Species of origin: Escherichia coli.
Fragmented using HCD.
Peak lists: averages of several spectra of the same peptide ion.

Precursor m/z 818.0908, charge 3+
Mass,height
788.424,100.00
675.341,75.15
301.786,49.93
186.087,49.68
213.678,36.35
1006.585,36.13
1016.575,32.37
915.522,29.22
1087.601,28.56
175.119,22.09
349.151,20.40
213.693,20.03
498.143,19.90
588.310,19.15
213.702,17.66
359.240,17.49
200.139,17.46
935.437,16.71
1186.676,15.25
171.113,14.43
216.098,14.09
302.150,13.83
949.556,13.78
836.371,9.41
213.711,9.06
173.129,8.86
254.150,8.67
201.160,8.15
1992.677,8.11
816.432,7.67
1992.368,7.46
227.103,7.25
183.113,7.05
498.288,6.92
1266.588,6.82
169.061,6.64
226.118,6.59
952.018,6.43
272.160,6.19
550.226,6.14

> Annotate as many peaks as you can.
y1 (175.119) | y3 (359.240) | y5 (588.310) | y6 (675.341) | y7 (788.424) | y8 (915.522) | y9 (1016.575) | y10 (1087.601) | y11 (1186.676) | y19^2+ (952.018) | b2 (186.087) | b3 (349.151) | b5 (550.226) | b13 (1266.588) | b2-NH3 (169.061) | internal VA (171.113) | internal GAS (216.098) | internal VAT-H2O (254.150) | internal VAT (272.160)

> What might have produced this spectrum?
ANYSNPPAHGASVVATI[+14.0157]LSNDALR, 99%

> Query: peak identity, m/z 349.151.
m/z 349.151, ion b3, the first 3 residues (ANY), charge 1+.

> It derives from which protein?
Aspartate aminotransferase (aspC, P00509), residues 281 to 304.

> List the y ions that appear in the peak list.
y1, y3, y5, y6, y7, y8, y9, y10, y11 and y19.

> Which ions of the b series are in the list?
b2, b3, b5 and b13.